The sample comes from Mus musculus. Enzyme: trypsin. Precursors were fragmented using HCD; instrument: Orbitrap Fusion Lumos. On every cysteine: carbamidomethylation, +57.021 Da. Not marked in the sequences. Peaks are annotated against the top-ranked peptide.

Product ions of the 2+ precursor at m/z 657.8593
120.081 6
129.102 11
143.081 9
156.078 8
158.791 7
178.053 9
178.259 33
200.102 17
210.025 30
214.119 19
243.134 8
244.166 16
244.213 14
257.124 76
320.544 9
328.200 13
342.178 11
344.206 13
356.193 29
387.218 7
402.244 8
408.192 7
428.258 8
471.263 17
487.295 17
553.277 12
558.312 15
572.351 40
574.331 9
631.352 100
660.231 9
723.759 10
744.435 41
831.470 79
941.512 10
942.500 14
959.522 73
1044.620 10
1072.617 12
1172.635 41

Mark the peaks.
b1 143.08, b2 200.10, int. GGV 214.12, b3 257.12, a4 328.20, int. GGVQ 342.18, b4 356.19, y10-H2O^2 471.26, b6-H2O 553.28, y12^2 558.31, y6 574.33, y7 631.35, y8 744.44, y9 831.47, y10-H2O 941.51, y10-NH3 942.50, y10 959.52, y13 1172.64

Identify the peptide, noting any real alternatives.
[+43.0058]-VGGVQSLGGTGALR [fairly high]

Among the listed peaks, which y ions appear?
y6, y7, y8, y9, y10, y12 and y13.